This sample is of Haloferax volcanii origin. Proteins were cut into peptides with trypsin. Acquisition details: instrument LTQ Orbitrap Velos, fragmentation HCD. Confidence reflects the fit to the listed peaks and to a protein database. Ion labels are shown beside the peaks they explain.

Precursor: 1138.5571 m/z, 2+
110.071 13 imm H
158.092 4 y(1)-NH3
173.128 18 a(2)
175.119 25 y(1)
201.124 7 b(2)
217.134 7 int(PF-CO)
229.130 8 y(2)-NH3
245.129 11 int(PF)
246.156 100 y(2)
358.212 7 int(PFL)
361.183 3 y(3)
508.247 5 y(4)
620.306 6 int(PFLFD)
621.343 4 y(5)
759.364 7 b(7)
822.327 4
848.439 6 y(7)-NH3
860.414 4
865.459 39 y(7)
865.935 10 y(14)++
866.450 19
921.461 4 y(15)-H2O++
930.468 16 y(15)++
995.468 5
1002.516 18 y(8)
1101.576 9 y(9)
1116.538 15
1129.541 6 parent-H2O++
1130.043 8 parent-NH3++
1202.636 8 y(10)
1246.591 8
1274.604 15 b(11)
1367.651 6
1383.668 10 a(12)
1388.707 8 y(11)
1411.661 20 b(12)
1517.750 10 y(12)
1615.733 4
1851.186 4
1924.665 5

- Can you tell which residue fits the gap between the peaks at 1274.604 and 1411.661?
  The residue matching the gap of 137.057 is histidine (H), residue mass 137.059.

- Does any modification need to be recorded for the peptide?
  No modification to report.

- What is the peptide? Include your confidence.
  1. TVTDEGREWTVHPFLFDAR, probability 99%

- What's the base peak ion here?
  It is y(2) at m/z 246.156: the last 2 residues (AR), charge 1+.

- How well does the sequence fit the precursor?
  Against the calculated m/z of 1138.5584, the error is -1.1 ppm.